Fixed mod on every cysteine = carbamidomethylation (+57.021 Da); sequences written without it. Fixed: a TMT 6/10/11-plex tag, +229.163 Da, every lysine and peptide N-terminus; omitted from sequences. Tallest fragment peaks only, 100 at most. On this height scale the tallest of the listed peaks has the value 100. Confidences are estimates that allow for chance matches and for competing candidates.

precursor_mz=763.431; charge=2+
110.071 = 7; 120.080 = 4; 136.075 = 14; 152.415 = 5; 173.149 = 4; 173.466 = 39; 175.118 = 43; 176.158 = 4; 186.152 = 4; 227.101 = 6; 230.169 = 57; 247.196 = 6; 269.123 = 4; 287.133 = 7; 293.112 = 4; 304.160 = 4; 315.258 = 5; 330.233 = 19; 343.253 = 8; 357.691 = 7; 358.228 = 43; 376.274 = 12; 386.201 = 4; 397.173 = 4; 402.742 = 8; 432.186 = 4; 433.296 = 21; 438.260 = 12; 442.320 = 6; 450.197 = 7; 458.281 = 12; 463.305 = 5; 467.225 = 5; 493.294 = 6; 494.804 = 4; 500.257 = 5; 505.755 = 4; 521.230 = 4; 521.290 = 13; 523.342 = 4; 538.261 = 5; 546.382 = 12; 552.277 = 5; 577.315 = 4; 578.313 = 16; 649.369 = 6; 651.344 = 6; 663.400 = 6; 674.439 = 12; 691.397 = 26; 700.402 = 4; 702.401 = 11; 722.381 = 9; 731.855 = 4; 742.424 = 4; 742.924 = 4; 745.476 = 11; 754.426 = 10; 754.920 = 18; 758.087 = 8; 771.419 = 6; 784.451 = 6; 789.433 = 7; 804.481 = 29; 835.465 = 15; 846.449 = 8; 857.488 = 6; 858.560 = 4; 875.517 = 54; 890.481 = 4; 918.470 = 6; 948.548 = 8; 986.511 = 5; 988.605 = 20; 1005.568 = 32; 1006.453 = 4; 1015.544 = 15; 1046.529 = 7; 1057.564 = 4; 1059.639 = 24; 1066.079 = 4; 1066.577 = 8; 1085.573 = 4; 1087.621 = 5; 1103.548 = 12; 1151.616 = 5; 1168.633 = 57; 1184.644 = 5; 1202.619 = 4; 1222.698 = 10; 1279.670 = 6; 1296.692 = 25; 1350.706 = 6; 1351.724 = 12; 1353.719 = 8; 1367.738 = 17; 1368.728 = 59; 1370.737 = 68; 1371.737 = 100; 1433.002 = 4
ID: QYGLLALAYER (almost certain, 99%)
Chemical formula: C68[13C]4H113N16[15N]O19 | Calculated mass: 1524.8503 Da | Matched intensity: 45% | Bond coverage: 10 of 10
Ion assignments:
136.075: imm(Y)
175.118: y(1)
230.169: intact tag
287.133: y(2)-NH3
293.112: int YE
304.160: y(2)
330.233: a(1)
358.228: b(1)
450.197: y(3)-NH3
467.225: y(3)
493.294: a(2)
521.230: y(4)-NH3
521.290: b(2)
538.261: y(4)
578.313: b(3)
651.344: y(5)
663.400: a(4)
691.397: b(4)
722.381: y(6)
754.426: prec-H2O++
754.920: prec-NH3++
804.481: b(5)
835.465: y(7)
875.517: b(6)
948.548: y(8)
988.605: b(7)
1005.568: y(9)
1059.639: b(8)
1151.616: y(10)-NH3
1168.633: y(10)
1222.698: b(9)
Looks chimeric with: LVVSDNFFK/2 at m/z 763.95, with y(1) 376.274, b(2) 442.320, y(2) 523.342, y(4) 784.451, b(6) 857.488, y(6) 986.511, y(7) 1085.573, y(8) 1184.644

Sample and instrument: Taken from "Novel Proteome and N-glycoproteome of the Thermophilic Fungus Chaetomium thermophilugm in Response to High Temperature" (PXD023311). Source organism: Thermochaetoides thermophila. Proteolysis: trypsin. Fragmentation was carried out by HCD, with Q Exactive Plus as the instrument.